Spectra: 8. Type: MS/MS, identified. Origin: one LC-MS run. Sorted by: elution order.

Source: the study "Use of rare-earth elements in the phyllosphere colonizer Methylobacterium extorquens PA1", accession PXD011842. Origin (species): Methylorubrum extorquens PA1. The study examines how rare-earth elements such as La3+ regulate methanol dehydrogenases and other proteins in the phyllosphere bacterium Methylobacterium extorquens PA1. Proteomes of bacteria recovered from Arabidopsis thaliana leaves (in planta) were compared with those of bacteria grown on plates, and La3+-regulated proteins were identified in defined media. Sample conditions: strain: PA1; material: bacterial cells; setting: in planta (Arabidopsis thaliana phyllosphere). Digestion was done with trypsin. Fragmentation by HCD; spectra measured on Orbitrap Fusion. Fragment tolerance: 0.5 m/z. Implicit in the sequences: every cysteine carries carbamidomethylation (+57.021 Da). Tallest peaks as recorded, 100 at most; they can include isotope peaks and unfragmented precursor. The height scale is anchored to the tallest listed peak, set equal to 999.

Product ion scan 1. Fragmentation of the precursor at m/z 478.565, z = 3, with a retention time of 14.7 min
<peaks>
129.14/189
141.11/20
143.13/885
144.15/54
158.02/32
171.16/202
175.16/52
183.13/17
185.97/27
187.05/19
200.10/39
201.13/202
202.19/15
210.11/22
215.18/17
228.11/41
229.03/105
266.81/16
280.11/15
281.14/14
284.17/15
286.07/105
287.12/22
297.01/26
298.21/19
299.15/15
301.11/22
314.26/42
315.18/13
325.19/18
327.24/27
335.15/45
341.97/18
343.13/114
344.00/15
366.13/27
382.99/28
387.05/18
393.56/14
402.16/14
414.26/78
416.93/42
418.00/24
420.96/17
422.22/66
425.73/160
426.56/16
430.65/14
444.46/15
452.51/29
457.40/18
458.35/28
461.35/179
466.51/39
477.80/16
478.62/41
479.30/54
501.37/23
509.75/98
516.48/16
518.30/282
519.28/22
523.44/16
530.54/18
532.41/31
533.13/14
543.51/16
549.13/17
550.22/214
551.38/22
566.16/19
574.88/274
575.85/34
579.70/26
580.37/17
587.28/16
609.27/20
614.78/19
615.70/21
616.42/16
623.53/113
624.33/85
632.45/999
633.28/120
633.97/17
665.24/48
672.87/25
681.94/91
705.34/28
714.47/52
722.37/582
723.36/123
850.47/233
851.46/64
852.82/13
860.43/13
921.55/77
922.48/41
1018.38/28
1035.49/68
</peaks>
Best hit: AVDLNAKGDQSCR - firm
PTMs: only the fixed ones
Calculated monoisotopic mass: 1432.6729 Da
Backbone bonds with an ion: 11 of 12
Order taken from the database: D9-Q10
Interpreted peaks:
143.13 → a(2)+
171.16 → b(2)+
175.16 → y(1)+
286.07 → b(3)+
335.15 → y(2)+
422.22 → y(3)+
425.73 → y(7)++
461.35 → y(8)++
518.30 → y(9)++
550.22 → y(4)+ or b(11)++
574.88 → y(10)++
623.53 → y(11)-H2O++
632.45 → y(11)++
665.24 → y(5)+
681.94 → y(12)++
705.34 → y(6)-NH3+
722.37 → y(6)+
723.36 → y(6)+ isotope
850.47 → y(7)+
851.46 → y(7)+ isotope
921.55 → y(8)+
922.48 → y(8)+ isotope
1035.49 → y(9)+

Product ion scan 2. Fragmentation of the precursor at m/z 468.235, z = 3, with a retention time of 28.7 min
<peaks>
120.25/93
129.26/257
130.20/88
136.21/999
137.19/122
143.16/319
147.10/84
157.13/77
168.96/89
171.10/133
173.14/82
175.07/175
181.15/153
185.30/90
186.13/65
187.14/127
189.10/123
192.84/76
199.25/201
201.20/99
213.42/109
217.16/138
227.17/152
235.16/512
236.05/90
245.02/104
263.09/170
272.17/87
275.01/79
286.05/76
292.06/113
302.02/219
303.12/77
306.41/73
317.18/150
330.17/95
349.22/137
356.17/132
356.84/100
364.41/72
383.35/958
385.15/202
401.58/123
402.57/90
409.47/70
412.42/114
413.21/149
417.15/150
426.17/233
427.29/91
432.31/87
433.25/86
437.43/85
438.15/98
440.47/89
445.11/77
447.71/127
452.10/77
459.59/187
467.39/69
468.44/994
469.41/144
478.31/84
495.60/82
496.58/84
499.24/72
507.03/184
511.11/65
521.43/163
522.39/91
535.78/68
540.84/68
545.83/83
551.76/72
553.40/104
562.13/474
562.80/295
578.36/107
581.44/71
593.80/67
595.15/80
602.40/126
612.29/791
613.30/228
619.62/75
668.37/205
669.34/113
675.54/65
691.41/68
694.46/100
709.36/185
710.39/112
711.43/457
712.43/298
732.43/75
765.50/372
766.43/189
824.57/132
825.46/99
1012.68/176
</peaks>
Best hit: VYQGMIVGEHNR - firm
PTMs: none
Calculated monoisotopic mass: 1401.6823 Da
Backbone bonds with an ion: 8 of 11
Protein match: Large ribosomal subunit assembly factor BipA (typA, A0A1S1P7R4)
Position in protein: 517-528
Order taken from the database: V1-Y2, G8-E9, H10-N11
Interpreted peaks:
136.21 → imm(Y)
157.13 → y(1)-H2O+
175.07 → y(1)+
235.16 → a(2)+
263.09 → b(2)+
272.17 → y(2)-NH3+
356.17 → y(6)++
413.21 → y(7)++
426.17 → y(3)+
427.29 → y(3)+ isotope
478.31 → y(8)++
507.03 → y(9)++
595.15 → y(5)-NH3+
612.29 → y(5)+
613.30 → y(5)+ isotope
711.43 → y(6)+

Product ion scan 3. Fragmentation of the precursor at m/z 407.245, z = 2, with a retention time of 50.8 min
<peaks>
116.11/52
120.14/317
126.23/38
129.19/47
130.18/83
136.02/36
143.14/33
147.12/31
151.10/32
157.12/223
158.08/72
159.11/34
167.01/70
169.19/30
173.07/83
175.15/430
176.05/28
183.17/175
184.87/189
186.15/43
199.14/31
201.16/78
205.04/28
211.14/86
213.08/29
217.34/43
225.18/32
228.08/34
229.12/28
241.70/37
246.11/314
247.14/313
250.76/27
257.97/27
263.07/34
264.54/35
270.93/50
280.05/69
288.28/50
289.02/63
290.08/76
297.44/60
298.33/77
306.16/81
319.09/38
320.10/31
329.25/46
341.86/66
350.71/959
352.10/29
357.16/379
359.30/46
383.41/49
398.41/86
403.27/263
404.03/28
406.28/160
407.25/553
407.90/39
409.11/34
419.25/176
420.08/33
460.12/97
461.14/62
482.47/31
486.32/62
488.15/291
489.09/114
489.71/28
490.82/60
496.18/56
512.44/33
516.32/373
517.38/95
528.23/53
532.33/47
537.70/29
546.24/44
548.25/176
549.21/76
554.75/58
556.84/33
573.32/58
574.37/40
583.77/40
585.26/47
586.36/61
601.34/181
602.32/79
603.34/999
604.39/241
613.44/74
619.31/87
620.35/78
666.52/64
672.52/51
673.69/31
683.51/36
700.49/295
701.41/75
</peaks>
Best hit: LPSLLDR - firm
PTMs: none
Calculated monoisotopic mass: 812.4756 Da
Backbone bonds with an ion: 6 of 6
Protein match: Polyphosphate kinase (ppk, A0A1S1P539)
Position in protein: 257-263
Order taken from the database: none
Interpreted peaks:
157.12 → y(1)-H2O+
175.15 → y(1)+
183.17 → a(2)+
211.14 → b(2)+
290.08 → y(2)+
350.71 → y(6)++
398.41 → parent-H2O++
403.27 → y(3)+
516.32 → y(4)+
517.38 → y(4)+ isotope
586.36 → y(5)-NH3+
603.34 → y(5)+
604.39 → y(5)+ isotope
700.49 → y(6)+
701.41 → y(6)+ isotope

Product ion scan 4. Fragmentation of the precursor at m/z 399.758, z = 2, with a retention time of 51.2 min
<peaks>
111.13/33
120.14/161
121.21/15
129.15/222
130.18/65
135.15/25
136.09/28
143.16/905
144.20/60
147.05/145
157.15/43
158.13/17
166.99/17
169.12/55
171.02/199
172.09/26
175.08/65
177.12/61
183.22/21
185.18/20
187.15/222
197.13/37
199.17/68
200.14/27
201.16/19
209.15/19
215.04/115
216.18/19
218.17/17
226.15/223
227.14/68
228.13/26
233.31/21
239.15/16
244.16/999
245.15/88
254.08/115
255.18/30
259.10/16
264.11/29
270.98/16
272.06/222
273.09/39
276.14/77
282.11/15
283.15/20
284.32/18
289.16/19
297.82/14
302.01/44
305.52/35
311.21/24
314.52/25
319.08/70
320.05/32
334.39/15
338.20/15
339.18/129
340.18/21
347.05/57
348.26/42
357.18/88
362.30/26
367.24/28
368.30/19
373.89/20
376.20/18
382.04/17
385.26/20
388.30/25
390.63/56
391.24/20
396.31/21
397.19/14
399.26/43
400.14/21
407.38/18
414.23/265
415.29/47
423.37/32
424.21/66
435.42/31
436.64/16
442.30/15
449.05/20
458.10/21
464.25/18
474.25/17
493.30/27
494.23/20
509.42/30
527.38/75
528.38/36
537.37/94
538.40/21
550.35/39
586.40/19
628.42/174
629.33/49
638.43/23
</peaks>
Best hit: GLTIGIPK - firm
PTMs: none
Calculated monoisotopic mass: 797.5011 Da
Backbone bonds with an ion: 5 of 7
Protein match: Glutamyl-tRNA(Gln) amidotransferase subunit A (gatA, A9W748)
Position in protein: 262-269
Order taken from the database: G1-L2, I6-P7
Interpreted peaks:
129.15 → y(1)-H2O+
143.16 → a(2)+
147.05 → y(1)+
171.02 → b(2)+
226.15 → y(2)-H2O+
244.16 → y(2)+ or a(3)+
254.08 → b(3)-H2O+
272.06 → b(3)+
339.18 → y(3)-H2O+
357.18 → y(3)+
367.24 → b(4)-H2O+
414.23 → y(4)+
415.29 → y(4)+ isotope
424.21 → b(5)-H2O+
537.37 → b(6)-H2O+
538.40 → b(6)-H2O+ isotope
628.42 → y(6)+
629.33 → y(6)+ isotope

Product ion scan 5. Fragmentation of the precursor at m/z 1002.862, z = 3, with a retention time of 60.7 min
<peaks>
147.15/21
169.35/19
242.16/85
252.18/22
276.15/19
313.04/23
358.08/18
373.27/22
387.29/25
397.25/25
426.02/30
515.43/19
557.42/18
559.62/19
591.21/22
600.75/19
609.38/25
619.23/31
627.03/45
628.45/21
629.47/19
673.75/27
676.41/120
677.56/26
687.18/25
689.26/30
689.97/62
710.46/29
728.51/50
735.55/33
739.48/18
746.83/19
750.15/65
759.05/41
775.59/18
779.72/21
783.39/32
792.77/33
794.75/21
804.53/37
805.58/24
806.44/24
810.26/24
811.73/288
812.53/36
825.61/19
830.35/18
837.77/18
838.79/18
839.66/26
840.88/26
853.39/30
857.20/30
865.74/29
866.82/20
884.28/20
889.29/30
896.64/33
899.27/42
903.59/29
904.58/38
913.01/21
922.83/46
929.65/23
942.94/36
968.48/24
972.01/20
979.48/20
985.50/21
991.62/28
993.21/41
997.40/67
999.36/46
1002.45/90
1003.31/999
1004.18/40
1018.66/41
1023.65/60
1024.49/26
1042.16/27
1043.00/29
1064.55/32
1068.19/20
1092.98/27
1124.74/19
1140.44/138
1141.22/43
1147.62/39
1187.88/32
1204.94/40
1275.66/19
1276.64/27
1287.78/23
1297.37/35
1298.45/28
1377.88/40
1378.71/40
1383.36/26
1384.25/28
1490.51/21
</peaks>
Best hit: LQATGKEPVVTQYTITEEDVKGPFVEK - firm
PTMs: none
Calculated monoisotopic mass: 3005.5597 Da
Backbone bonds with an ion: 19 of 26
Order taken from the database: L1-Q2, A3-T4, G5-K6, Y13-T14, G22-V25
Interpreted peaks:
147.15 → y(1)+
242.16 → b(2)+
276.15 → y(2)+
397.25 → b(4)-NH3+
627.03 → b(12)++
676.41 → y(6)+
677.56 → y(6)+ isotope
710.46 → b(7)-H2O+
728.51 → b(7)+
750.15 → b(14)-H2O++
759.05 → b(14)++
804.53 → y(7)+
805.58 → y(7)+ isotope
825.61 → b(8)+
857.20 → b(16)-H2O++
903.59 → y(8)+
922.83 → y(25)+++
1018.66 → y(9)+
1023.65 → b(10)+
1024.49 → b(10)+ isotope
1042.16 → y(18)++
1124.74 → b(11)+
1140.44 → y(20)++
1147.62 → y(10)+
1204.94 → y(21)++
1276.64 → y(11)+
1297.37 → y(23)++
1377.88 → y(12)+
1378.71 → y(12)+ isotope
1383.36 → y(25)++

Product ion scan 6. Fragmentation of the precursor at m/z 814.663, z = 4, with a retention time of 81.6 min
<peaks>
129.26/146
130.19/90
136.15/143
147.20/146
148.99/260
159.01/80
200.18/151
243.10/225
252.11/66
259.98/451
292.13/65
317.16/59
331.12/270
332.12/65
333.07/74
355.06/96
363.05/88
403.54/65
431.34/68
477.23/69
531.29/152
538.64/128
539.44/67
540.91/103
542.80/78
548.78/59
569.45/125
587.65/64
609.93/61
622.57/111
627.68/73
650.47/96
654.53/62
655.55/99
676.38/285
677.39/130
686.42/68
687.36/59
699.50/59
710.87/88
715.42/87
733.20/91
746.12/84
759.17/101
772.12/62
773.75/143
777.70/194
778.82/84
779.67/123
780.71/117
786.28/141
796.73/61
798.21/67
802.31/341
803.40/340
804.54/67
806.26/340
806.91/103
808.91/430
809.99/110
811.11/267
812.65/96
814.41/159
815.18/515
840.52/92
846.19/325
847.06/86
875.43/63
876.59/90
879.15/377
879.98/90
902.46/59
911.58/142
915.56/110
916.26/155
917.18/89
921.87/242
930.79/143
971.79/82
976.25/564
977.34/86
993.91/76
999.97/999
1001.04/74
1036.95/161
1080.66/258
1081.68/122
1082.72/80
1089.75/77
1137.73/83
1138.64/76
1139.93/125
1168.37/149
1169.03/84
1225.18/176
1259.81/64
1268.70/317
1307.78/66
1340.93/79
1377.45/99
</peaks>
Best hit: MQAYQVSIGTLDKEAPTDGLFDAKPFDAVK - firm
PTMs: none
Calculated monoisotopic mass: 3254.6169 Da
Backbone bonds with an ion: 11 of 29
Order taken from the database: M1-Q2, Y4-Q5, V6-I8, T10-A15, P16-L20, F21-D22, A23-K24, P25-D27, A28-V29
Interpreted peaks:
136.15 → imm(Y)
147.20 → y(1)+
159.01 → y(3)++
243.10 → b(2)-NH3+
259.98 → b(2)+
317.16 → y(3)+
331.12 → b(3)+
477.23 → b(4)-NH3+
569.45 → y(10)++
676.38 → y(6)+
677.39 → y(6)+ isotope
811.11 → y(15)++
846.19 → y(16)++ or y(24)+++
875.43 → y(8)+
879.15 → y(25)+++
976.25 → y(27)+++
999.97 → y(28)+++
1137.73 → y(10)+
1138.64 → y(10)+ isotope
1139.93 → y(21)++
1168.37 → y(22)++

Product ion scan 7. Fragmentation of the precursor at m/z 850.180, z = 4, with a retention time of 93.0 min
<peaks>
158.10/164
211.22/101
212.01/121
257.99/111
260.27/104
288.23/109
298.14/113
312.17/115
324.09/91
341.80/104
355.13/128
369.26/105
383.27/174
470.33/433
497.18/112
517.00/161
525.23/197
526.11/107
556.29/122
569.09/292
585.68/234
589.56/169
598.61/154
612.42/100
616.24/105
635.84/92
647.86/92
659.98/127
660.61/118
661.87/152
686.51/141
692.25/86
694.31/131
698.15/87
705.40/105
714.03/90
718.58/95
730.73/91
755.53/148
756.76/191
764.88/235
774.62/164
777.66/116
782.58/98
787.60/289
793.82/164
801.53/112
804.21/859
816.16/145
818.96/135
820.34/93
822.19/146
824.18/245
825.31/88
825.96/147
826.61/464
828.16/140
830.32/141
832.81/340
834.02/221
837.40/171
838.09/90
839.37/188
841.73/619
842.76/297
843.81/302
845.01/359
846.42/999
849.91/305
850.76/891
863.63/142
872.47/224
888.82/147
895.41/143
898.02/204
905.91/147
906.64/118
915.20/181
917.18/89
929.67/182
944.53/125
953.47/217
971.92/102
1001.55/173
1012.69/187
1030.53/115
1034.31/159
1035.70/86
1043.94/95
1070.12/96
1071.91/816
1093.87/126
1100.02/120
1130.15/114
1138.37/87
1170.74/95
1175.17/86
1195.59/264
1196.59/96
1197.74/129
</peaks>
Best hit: NAPNESAEVLRDPLLLDNQLCYALYAAAHR - good
PTMs: only the fixed ones
Calculated monoisotopic mass: 3396.6885 Da
Backbone bonds with an ion: 8 of 29
Protein match: MarR family transcriptional regulator (BK022_02090, A0A1S1PA27)
Position in protein: 2-31
Order taken from the database: N1-A2, P3-L20, L24-Y25, H29-R30
Interpreted peaks:
158.10 → a(2)+ or y(1)-NH3+
312.17 → y(2)+
383.27 → y(3)+
525.23 → y(5)+
801.53 → y(7)+
872.47 → y(8)+
895.41 → b(9)-NH3+
1035.70 → y(9)+
1071.91 → y(28)+++
1195.59 → y(10)+
1196.59 → y(10)+ isotope

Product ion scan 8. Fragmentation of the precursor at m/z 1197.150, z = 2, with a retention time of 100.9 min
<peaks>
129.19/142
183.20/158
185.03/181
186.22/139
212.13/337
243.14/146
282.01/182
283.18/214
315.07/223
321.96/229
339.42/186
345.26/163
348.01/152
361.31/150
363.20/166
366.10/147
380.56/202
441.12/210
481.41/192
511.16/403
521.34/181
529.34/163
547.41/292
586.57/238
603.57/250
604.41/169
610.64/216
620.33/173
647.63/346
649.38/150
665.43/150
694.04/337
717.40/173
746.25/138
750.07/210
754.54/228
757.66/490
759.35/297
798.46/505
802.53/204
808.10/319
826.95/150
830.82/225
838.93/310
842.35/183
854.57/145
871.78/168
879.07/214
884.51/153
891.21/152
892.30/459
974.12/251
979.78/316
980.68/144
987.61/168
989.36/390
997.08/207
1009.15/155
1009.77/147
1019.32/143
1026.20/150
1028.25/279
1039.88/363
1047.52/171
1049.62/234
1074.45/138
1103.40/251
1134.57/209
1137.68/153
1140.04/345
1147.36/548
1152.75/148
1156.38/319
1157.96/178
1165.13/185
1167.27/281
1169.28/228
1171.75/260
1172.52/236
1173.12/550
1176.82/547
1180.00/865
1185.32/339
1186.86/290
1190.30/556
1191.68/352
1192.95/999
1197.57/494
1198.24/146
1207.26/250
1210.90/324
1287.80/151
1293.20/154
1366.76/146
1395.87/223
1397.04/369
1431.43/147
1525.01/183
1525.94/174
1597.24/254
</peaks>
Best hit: LDPNATSVAEPVVIVEVLSPSTR - good
PTMs: none
Calculated monoisotopic mass: 2392.2850 Da
Backbone bonds with an ion: 8 of 22
Protein match: Putative restriction endonuclease domain-containing protein (BK022_13400, A0A1S1NZW8)
Position in protein: 97-119
Order taken from the database: L1-A5, T6-V8, P11-I14, V15-E16, V17-L18, S19-P20, S21-R23
Interpreted peaks:
345.26 → y(3)-H2O+
363.20 → y(3)+
511.16 → b(5)+
529.34 → y(5)-H2O+
547.41 → y(5)+
759.35 → y(7)+
798.46 → b(8)+
987.61 → y(9)+
1395.87 → y(13)+
1525.01 → y(14)+
1525.94 → y(14)+ isotope